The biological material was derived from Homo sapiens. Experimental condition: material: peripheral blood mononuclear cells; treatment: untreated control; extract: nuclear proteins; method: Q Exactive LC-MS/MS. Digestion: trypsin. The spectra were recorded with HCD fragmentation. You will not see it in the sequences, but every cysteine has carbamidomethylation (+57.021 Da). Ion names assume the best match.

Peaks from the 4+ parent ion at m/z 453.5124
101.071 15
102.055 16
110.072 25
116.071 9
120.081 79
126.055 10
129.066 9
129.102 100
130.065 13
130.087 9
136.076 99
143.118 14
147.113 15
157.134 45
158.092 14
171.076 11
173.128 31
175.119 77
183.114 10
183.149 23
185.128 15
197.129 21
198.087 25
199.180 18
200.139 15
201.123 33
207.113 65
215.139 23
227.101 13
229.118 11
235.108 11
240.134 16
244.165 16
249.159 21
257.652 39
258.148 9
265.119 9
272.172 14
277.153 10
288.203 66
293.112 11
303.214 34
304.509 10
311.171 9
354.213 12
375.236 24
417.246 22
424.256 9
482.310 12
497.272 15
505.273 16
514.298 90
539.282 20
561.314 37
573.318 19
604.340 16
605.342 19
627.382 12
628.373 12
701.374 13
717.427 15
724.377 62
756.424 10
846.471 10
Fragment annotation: 175.119 [y1+ +R]; 288.203 [y2+ +L]; 417.246 [y3+ +E]; 514.298 [y4+ +P]; 257.652 [y4++]; 627.382 [y5+ +I]; 756.424 [y6+ +E]; 158.092 [y1-NH3+]; 497.272 [y4-NH3+]; 198.087 [b2-H2O+]; 311.171 [b3-H2O+]; 424.256 [b4-H2O+]; 539.282 [b5-H2O+]; 101.071 [a1+]; 102.055 [Imm-E]
Best hit: QSIIDLKEKEIPELR (0.90)
PTMs: none
Theoretical neutral mass: 1810.0200 Da
Mass error: +0.3 ppm
Source protein: DNA repair protein RAD50 (RAD50, Q92878)
Residues: 737-751
Taxon: Homo sapiens
Observed mass: 1810.020 Da
Order not fixed by the main ion series: Q1-K9